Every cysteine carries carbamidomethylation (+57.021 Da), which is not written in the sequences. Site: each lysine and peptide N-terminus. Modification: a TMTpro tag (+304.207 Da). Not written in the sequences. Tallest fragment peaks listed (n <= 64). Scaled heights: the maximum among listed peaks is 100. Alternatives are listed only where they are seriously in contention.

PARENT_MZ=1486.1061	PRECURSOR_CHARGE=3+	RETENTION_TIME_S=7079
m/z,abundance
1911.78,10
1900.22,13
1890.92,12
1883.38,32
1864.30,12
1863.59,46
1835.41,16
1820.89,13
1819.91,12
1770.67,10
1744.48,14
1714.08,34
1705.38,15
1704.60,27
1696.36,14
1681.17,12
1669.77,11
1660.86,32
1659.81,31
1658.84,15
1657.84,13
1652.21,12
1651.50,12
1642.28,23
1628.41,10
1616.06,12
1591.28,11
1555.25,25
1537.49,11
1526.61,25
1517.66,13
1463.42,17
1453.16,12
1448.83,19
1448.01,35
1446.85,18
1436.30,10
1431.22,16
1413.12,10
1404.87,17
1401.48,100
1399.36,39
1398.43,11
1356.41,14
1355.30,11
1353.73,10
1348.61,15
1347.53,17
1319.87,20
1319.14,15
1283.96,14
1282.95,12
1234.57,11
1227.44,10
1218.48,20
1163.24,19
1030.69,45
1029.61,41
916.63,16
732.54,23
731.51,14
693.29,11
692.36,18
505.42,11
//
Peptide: LSLLGGALPM[Oxidation]FELVELQPSHLACPDVLN[Deamidated]LSLDSSDVER
Chance of being right: 0.20
Other contenders: LSLLGGALPM[Oxidation]FELVELQPSHLACPDVLNLSLDSSDVER via the M+1 peak, 0.05
Measured neutral mass: 4455.296 Da
Peaks accounted for for the first candidate: 692.36 y6, 1659.81 y15, 1819.91 y16, 1890.92 y17, 1163.24 y21^2, 1714.08 y30^2, 1863.59 y34^2, 505.42 b2, 731.51 b4, 916.63 b7, 1029.61 b8, 1319.14 b22^2, 1399.36 b23^2, 1448.01 b24^2, 1555.25 b26^2, 1883.38 b32^2, 1227.44 b20^2 or y22^2, 1283.96 b21^2 or y23^2, 1660.86 y15 M+1, 1820.89 y16 M+1

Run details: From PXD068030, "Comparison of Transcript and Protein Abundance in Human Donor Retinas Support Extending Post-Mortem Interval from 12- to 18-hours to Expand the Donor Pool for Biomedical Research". The sample derives from Homo sapiens. The sample: material: retina (macular punch inferior to fovea); mixed in multiplex: post-mortem interval 12 h and 18 h, 7 donors; fraction: high pH fraction 33% acetonitrile. Proteins were proteolysed with trypsin. Mass spectrometer Orbitrap Eclipse, fragmentation CID. The fragment scans are low resolution (about ±0.5 m/z).